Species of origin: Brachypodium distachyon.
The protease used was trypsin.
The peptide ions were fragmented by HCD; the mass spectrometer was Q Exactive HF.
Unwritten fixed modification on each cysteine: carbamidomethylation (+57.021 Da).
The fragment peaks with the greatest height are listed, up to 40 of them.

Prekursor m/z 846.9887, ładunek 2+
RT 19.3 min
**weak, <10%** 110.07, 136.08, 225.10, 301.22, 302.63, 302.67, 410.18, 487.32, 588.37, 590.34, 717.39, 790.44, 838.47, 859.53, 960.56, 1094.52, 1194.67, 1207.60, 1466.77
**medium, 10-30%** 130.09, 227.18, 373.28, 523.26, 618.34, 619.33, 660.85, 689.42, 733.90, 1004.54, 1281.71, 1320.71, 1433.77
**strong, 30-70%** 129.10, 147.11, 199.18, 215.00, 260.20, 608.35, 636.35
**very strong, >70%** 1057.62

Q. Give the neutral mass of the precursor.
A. The expression (m/z − 1.00728) × 2 evaluates to 1691.963 Da.

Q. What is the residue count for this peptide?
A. The peptide is 16 residues long.

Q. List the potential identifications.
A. LIGQSHPTGLTTNLLK
Match confidence: almost certain

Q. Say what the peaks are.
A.
imm(H)	110.07
y1-H2O	129.10
y1-NH3	130.09
y1	147.11
a2	199.18
int(SH)	225.10
b2	227.18
y2	260.20
y3	373.28
int(GQSH)	410.18
y4	487.32
y5	588.37
a6	608.35
b6-H2O	618.34
b6	636.35
b13++	660.85
y6	689.42
b14++	717.39
y14++	733.90
y15++	790.44
p-NH3++	838.47
y8	859.53
b10	1004.54
y10	1057.62
y11	1194.67
y12	1281.71
b13	1320.71
b14	1433.77
y14	1466.77

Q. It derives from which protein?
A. RRM domain-containing protein (LOC100822879, I1I596), residues 33 to 48.

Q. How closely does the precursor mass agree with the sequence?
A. Theoretical m/z = 846.9858, thus error = +3.4 ppm.

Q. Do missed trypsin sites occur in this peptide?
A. Count: 0.